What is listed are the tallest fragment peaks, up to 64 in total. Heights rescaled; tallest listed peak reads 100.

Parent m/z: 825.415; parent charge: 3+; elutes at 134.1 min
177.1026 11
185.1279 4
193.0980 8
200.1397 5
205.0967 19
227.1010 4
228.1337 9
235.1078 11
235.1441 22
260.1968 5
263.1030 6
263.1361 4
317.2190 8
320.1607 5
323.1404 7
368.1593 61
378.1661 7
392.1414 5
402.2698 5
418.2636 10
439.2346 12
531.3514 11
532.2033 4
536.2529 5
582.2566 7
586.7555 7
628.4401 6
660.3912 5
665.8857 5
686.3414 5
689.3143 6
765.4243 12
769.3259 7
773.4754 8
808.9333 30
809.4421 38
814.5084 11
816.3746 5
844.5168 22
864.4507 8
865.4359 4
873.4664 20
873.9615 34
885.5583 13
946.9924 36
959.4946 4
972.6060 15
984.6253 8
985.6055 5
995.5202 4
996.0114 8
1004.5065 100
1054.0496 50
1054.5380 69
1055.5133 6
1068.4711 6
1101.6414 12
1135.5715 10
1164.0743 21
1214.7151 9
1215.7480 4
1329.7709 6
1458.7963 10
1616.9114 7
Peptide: FGYVDFESAEDLEKALELTGLK (firm)
Modified residues: none
Elemental formula: C113H172N24O38
Intensity explained: 74%
Bonds covered: 20 of 21
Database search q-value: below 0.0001
Neutral mass: 2473.223 Da
Matched peaks: y18^2 1004.5065, b3 368.1593, y19^2 1054.0496, y15^2 13C 809.4421, y17^2 946.9924, y16^2 13C 873.9615, y15^2 808.9333, y8 844.5168, int(YV-28) 235.1441, y21^2 1164.0743, y16^2 873.4664, b2 205.0967, y9 972.6060, y10 1101.6414, y14^2 765.4243, y5 531.3514, a2 177.1026, int(DF-28) 235.1078, y4 418.2636, y13 1458.7963, y20^2 1135.5715, y11 1214.7151, y3 317.2190, y16-18^2 864.4507, y18-17^2 996.0114, y7 773.4754, b5 582.2566, int(YVD) 378.1661, int(DF) 263.1030, y12 1329.7709, y6 660.3912, int(DFE) 392.1414, int(GYV) 320.1607, int(KA) 200.1397, y2 260.1968, y18-18^2 995.5202, int(AL) 185.1279, int(YV) 263.1361

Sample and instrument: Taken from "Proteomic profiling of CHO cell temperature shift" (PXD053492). In terms of species, the sample is from Cricetulus griseus. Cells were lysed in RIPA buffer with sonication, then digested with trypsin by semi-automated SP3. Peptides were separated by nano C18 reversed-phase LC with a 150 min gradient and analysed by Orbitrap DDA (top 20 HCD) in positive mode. Sample details: strain: CHO-K1 (monoclonal antibody producing); material: cells; medium: SFM-II; treatment: temperature shift to 31 °C. The peptides result from digestion with trypsin. Mass spectrometer Orbitrap Eclipse, fragmentation HCD.